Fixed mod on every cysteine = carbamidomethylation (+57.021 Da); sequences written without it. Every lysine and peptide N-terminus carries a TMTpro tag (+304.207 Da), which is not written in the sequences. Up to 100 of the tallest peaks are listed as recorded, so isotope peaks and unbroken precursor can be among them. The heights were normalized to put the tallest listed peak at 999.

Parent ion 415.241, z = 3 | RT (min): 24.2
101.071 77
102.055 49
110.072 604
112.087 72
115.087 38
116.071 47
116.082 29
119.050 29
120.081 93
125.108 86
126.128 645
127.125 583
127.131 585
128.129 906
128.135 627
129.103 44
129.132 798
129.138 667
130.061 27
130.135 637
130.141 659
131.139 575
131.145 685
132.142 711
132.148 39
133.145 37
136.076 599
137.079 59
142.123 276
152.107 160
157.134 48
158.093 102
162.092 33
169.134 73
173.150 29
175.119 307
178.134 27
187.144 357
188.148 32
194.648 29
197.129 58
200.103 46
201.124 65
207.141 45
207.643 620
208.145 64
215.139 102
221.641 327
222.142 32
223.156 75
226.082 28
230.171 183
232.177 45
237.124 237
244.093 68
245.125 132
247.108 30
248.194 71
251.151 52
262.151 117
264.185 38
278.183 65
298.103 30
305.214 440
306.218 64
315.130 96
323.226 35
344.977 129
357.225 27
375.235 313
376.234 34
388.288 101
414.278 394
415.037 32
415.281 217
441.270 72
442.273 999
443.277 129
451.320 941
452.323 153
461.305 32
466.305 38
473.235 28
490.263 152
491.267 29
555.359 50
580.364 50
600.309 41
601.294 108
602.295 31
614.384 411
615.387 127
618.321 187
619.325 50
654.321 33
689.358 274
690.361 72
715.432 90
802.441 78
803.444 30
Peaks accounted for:
175.119	y1 +R
262.151	y2 +S
375.235	y3 +I
490.263	y4 +D
618.321	y5 +Q
689.358	y6 +A
802.441	y7 +L
442.273	b1 +H
221.641	b1^2+
555.359	b2 +L
278.183	b2^2+
158.093	y1-NH3
245.125	y2-NH3
357.225	y3-H2O
473.235	y4-NH3
237.124	y4-NH3^2+
600.309	y5-H2O
601.294	y5-NH3
315.130	int(AQD)
101.071	Q immonium
110.072	H immonium
112.087	R-NH3 immonium
305.214	intact tag
126.128	reporter ion
127.125	reporter ion
127.131	reporter ion
128.129	reporter ion
128.135	reporter ion
129.132	reporter ion
129.138	reporter ion
130.135	reporter ion
130.141	reporter ion
131.139	reporter ion
131.145	reporter ion
132.142	reporter ion
132.148	reporter ion
133.145	reporter ion
222.142	b1^2+ M+1
306.218	intact tag M+1
443.277	b1 M+1
491.267	y4 M+1
602.295	y5-NH3 M+1
619.325	y5 M+1
690.361	y6 M+1
803.444	y7 M+1
Candidate sequences:
1. HLAQDISR | firm, 99%
PTMs: only the fixed ones
Intensity explained: 67%
Cleavages seen: 7 of 7
Measured neutral mass: 1242.701 Da
Stretches of unproven order: none

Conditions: This sample is of Arabidopsis thaliana origin. The study asks how autophagy contributes to acquired thermotolerance in Arabidopsis lacking the HSP70 co-chaperone FES1a. atg7 and atg7 fes1a seedlings were heat-acclimated, exposed to lethal heat stress and allowed to recover for 24 h, with unstressed seedlings as controls, in three biological replicates. Proteomes were compared by TMT quantitative proteomics. Conditions of this sample: material: seedlings; medium: MS solid medium. For digestion, trypsin was used. Instrument = Q Exactive HF; fragmentation = HCD.